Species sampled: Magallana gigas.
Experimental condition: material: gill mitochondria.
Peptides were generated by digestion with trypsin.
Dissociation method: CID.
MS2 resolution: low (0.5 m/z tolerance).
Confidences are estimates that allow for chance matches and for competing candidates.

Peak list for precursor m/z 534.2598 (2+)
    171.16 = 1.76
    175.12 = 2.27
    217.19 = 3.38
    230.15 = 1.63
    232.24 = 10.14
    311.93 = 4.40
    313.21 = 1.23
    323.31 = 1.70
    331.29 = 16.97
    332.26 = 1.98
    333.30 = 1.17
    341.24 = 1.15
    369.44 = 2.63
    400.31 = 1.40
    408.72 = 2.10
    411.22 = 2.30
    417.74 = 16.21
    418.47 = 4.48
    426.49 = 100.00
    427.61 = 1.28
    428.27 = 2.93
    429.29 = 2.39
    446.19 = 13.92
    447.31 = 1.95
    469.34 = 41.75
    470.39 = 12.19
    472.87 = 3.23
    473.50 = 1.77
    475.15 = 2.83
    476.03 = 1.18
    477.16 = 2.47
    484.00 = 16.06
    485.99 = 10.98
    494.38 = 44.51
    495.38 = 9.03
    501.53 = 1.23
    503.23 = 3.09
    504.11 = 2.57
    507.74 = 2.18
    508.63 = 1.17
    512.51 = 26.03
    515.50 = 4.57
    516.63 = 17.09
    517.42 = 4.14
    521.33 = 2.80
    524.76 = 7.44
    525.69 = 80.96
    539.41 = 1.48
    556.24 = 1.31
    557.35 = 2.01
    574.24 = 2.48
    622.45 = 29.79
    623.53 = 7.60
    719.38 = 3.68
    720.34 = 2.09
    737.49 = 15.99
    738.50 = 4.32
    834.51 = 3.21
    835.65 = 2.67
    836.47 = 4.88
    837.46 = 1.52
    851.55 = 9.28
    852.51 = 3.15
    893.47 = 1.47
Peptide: TDNDKYVGR (99%)
Modifications: none
Molecular formula: C44H70N14O17
Precursor mass error: +0.7 ppm
Explained intensity: 66%
Ions assigned: y7 2+ at 426.49; precursor-H2O 2+ at 525.69; y4 at 494.38; y5 at 622.45; y3 or b3 at 331.29; y8 2+ at 484.00; y6 at 737.49; b4 at 446.19; y2 at 232.24; y7 at 851.55; y4 13C at 495.38; y5 13C at 623.53; b7 at 836.47; y5 2+ at 311.93; y6 13C at 738.50; b2 at 217.19; y7-NH3 at 834.51; y7 13C at 852.51; b4-H2O at 428.27; b5 at 574.24; y1 at 175.12; b5-NH3 at 557.35; b4 13C at 447.31; b7 13C at 837.46; b8 at 893.47